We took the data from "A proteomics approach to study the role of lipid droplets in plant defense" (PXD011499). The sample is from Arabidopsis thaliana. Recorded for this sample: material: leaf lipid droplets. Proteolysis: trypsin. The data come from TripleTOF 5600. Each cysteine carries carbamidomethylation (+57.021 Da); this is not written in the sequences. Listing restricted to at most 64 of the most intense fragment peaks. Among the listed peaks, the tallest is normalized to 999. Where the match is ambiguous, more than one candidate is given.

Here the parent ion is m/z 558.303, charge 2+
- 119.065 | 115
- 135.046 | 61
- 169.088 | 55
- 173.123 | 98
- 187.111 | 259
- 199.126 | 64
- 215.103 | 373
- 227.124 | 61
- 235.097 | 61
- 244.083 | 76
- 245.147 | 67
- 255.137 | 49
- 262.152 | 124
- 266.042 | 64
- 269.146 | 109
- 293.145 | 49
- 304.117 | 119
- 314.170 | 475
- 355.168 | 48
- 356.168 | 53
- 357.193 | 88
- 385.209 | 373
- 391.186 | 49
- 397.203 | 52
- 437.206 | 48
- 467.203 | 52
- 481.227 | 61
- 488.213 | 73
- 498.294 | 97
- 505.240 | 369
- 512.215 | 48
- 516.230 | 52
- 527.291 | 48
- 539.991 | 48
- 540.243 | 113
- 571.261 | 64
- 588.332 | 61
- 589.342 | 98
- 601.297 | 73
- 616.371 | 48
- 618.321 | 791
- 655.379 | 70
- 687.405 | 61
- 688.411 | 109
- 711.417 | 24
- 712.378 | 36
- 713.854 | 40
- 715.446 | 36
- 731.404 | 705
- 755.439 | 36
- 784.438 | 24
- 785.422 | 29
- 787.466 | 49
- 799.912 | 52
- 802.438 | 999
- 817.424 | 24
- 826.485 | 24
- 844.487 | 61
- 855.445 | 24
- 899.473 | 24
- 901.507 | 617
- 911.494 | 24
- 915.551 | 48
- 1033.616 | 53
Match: DVVAILNESR (99%)
Formula: C47H82N14O17
Theoretical neutral mass: 1114.5982 Da
Intensity explained: 66%
Bond coverage: 7 of 9
Labelled peaks: 262.152 -> y2 | 391.186 -> y3 | 505.240 -> y4 | 618.321 -> y5 | 731.404 -> y6 | 802.438 -> y7 | 901.507 -> y8 | 215.103 -> b2 | 314.170 -> b3 | 385.209 -> b4 | 498.294 -> b5 | 488.213 -> y4-NH3 | 601.297 -> y5-NH3 | 784.438 -> y7-H2O | 785.422 -> y7-NH3 | 187.111 -> a2